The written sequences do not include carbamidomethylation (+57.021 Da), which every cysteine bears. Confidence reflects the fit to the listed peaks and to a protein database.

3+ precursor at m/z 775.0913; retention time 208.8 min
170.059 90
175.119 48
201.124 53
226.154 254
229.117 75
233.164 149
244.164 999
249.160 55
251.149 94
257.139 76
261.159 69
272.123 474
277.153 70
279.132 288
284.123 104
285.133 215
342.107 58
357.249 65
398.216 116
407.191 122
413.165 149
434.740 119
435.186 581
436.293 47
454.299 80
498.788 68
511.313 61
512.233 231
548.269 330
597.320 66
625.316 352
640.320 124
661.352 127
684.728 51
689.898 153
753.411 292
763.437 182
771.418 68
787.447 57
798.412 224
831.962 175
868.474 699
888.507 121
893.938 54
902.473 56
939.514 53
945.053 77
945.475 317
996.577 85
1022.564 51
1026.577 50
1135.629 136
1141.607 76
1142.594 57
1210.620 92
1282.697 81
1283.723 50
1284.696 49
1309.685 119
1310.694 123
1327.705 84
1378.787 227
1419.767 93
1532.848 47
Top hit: (+43.01)-DLYLIHFPVSVKPGEEVIPK [very strong]
PTMs: carbamylation on the N-terminus | Theoretical neutral mass: 2322.2624 Da | Precursor mass error: -4.4 ppm | Explained intensity: 80% | Measured neutral mass: 2322.252 Da | Residues the ladder does not order: D1-L2, P8-V9, S10-V11, G14-V17, P19-K20
Fragment matches: 201.124 [internal EV-CO], 226.154 [y2-H2O], 229.117 [internal EV], 244.164 [y2], 249.160 [internal LY-CO], 251.149 [internal IH], 257.139 [internal HF-CO], 272.123 [b2], 277.153 [internal LY], 284.123 [internal PGE], 285.133 [internal HF], 357.249 [y3], 398.216 [internal IHF], 407.191 [a3], 413.165 [internal PGEE], 434.740 [y8²⁺], 435.186 [b3], 498.788 [y9²⁺], 512.233 [internal PGEEV], 548.269 [b4], 625.316 [internal PGEEVI], 661.352 [b5], 689.898 [y13²⁺], 753.411 [y7-H2O], 763.437 [y14²⁺], 771.418 [y7], 798.412 [b6], 831.962 [y15²⁺], 868.474 [y8], 888.507 [y16²⁺], 945.053 [y17²⁺], 945.475 [b7], 996.577 [y9], 1026.577 [y18²⁺], 1141.607 [b9], 1210.620 [b10-H2O], 1309.685 [b11-H2O], 1310.694 [b11-H2O M+1], 1327.705 [b11], 1378.787 [y13]

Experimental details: The sample under study is from Homo sapiens. Experimental condition: material: glioblastoma cell line cells. Fragmentation technique: HCD.